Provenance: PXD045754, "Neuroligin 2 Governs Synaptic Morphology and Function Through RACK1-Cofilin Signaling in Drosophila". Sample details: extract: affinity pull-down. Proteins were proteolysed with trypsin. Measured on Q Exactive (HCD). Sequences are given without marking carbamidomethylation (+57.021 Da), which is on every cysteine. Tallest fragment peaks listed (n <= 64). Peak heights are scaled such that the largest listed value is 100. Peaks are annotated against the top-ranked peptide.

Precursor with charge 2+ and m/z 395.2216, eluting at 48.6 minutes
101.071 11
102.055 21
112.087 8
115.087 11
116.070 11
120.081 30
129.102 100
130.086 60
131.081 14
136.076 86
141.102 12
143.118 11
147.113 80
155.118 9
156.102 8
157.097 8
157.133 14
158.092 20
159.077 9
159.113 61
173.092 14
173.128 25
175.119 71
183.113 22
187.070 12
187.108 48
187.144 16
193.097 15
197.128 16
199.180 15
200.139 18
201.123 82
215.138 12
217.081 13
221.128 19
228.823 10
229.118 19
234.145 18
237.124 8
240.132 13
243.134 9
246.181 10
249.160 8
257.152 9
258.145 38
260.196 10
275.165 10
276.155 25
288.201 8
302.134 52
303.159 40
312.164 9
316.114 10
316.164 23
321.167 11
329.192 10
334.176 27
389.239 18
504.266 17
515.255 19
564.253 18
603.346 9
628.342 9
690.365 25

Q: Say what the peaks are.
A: 147.113 is y1 +K; 276.155 is y2 +E; 389.239 is y3 +L; 504.266 is y4 +D; 690.365 is y6 +SV; 187.108 is b2 +VS; 129.102 is y1-H2O; 130.086 is y1-NH3; 258.145 is y2-H2O; 159.113 is a2; 302.134 is internal-SVD; 102.055 is immonium E

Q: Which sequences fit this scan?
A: VSVDLEK, probability 99%

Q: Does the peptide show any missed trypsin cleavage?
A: Count: 0.

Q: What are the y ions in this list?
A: y1, y2, y3, y4 and y6.

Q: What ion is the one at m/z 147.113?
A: The annotation at m/z 147.113 is y1, which stands for the last residue (K), charge 1+.

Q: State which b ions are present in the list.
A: b2.